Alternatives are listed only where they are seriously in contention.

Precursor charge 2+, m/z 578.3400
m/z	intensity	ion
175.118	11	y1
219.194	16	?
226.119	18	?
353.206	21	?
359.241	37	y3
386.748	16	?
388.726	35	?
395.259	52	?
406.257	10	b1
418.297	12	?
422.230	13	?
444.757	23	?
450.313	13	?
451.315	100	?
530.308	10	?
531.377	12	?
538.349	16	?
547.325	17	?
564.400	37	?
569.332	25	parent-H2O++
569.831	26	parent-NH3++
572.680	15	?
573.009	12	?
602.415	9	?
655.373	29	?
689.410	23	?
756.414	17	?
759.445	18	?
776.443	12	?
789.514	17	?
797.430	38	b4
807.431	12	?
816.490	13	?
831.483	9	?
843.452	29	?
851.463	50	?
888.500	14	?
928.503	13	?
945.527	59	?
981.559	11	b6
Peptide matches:
- [+304.2054]-TLYDLAR - 0.80
Neutral mass: 1154.665 Da

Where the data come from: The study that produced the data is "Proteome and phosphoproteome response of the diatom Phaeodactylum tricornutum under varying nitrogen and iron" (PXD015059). organism=Phaeodactylum tricornutum. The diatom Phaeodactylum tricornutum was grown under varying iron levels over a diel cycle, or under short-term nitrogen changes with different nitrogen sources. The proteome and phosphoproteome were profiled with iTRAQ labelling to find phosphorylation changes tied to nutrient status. Sample conditions: material: cells. Peptides were generated by digestion with trypsin. What were the spectra measured on? LTQ Orbitrap Velos.